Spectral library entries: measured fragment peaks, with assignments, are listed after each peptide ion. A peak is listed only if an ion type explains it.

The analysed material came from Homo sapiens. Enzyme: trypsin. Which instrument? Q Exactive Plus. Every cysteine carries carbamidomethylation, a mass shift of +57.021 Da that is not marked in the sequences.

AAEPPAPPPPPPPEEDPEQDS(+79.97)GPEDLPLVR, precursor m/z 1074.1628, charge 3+
141.102 2 int PA-CO
143.081 7 b2
169.097 3 int PA
175.119 29 y1
195.113 13 int PP
199.107 7 int EP-CO
209.092 3 int EP-H2O
227.103 17 int EP
266.150 40 int PPA
274.187 8 y2
298.140 3 int AEP
342.129 3 int EDP
355.161 8 int PEQ
363.201 7 int PPAP
448.217 5 b5-H2O
466.228 7 b5
470.185 8 int DPEQ
484.323 100 y4
537.265 43 b6
568.224 13 int PPEED
597.408 55 y5
634.318 18 b7
665.276 23 int PPPEED
712.435 15 y6
731.373 15 b8
767.379 30 y14-H3PO4++
816.370 15 y14++
828.425 12 b9
925.478 11 b10
995.557 25 y9
1050.987 17 y19-H3PO4++
1064.578 19 y10-H3PO4
1099.516 39 y20-H3PO4++
1148.038 31 y21-H3PO4++
1179.596 26 y11-H3PO4
1533.753 23 y14-H3PO4
ID confidence: near certain